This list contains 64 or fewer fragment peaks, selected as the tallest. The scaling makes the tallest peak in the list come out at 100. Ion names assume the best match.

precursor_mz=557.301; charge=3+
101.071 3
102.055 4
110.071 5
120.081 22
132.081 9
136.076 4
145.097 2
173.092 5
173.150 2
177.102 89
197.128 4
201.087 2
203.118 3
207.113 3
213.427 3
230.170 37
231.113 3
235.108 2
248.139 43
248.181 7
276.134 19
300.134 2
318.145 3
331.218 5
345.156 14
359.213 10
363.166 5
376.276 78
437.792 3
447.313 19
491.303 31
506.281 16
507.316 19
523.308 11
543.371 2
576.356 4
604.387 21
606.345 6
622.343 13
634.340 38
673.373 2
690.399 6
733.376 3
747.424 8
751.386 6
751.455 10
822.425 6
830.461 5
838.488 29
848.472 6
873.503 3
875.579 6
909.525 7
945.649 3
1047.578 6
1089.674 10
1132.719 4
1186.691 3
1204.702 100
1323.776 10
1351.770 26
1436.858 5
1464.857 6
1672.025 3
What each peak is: 101.07 = immonium Q | 102.06 = immonium E | 120.08 = immonium F | 230.17 = whole tag | 331.22 = a1+ | 359.21 = b1+ | 376.28 = y1+ | 506.28 = b2+ | 507.32 = y2+ | 606.35 = a3+ | 622.34 = y3+ | 634.34 = b3+ | 733.38 = y4-H2O+ | 747.42 = b4+ | 751.39 = y4+ | 822.43 = y5+ | 830.46 = b5-H2O+ | 848.47 = b5+
Possible sequences: {"[TMT6plex]-EFQLTAEDMK[TMT6plex]": 0.99}
Modified residues: a TMT 6/10/11-plex tag on the N-terminus and a TMT 6/10/11-plex tag on K10 | Chemical formula: C68[13C]8H122N14[15N]2O23S | Explained intensity: 34% | Backbone bonds with an ion: 9 of 9 | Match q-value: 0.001 | Protein: Aldo-keto reductase family 1 member C3 (AKR1C3, P42330) | Protein positions: 285-294 | Cleavage: one end was not made by the enzyme | Residues the ladder does not order: none

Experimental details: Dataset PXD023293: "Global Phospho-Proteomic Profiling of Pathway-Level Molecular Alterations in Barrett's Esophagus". Species sampled: Homo sapiens. Sample details: material: esophageal biopsy; multiplexed: Barrett's esophagus, paired adjacent normal and non-Barrett's control biopsies. enzyme=trypsin. Source instrument: Q Exactive HF-X. Where isotope peaks gave a fragment's charge, it was converted to its singly charged m/z.